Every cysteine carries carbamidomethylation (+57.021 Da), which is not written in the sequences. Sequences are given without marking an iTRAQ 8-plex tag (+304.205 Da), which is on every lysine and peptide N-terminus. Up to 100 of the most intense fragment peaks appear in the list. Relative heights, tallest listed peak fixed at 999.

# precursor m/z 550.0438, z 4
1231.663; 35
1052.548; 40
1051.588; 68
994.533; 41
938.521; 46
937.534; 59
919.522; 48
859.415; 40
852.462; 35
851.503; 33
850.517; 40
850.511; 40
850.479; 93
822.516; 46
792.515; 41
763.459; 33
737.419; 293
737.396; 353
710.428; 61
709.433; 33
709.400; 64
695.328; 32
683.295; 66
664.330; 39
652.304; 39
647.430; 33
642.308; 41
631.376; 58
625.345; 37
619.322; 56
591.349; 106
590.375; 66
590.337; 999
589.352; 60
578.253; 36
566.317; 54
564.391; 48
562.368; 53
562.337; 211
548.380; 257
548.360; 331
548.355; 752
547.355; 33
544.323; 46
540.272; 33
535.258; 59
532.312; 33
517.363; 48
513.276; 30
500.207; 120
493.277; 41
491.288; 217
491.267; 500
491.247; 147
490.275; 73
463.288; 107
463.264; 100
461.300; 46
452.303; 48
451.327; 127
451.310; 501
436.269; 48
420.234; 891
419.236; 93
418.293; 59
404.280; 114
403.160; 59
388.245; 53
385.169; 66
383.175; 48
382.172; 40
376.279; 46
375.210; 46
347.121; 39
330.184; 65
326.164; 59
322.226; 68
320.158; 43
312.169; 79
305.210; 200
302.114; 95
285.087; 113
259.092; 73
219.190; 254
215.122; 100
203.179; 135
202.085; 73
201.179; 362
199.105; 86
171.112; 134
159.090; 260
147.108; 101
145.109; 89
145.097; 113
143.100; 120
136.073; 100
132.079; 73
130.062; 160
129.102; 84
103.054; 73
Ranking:
* DAVFLSGGPTWDVPK (prob. 99%)
Chemical formula: C88[13C]14H157N23[15N]2O28
Calculated mass: 2196.2040 Da
Error: -26.3 ppm
Cleavages seen: 10 of 14
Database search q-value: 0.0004
Protein match: Peroxidase (Ahy_Scaffold1g107154, A0A444WUN0)
Position in protein: 127-141
Taxon: Arachis hypogaea
Residues the ladder does not order: A2-V3, P9-D12
Assignments: 159.090: immonium W; 305.210: cleaved tag; 403.160: internal TWD; 420.234: b1; 451.310: y1; 463.288: a2; 548.380: y2; 590.337: b3; 647.430: y3; 737.419: b4; 850.511: b5; 919.522: b6-H2O; 937.534: b6; 994.533: b7; 1051.588: b8; 1231.663: b10-H2O

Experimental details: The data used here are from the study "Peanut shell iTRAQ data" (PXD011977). Source species: Arachis hypogaea. Experimental condition: run type: fraction series; material: shell; extract: high-pH reversed-phase peptide fraction; itraq channels: mixed treatment conditions. The sample was digested using trypsin. Mass spectrometer: TripleTOF 5600.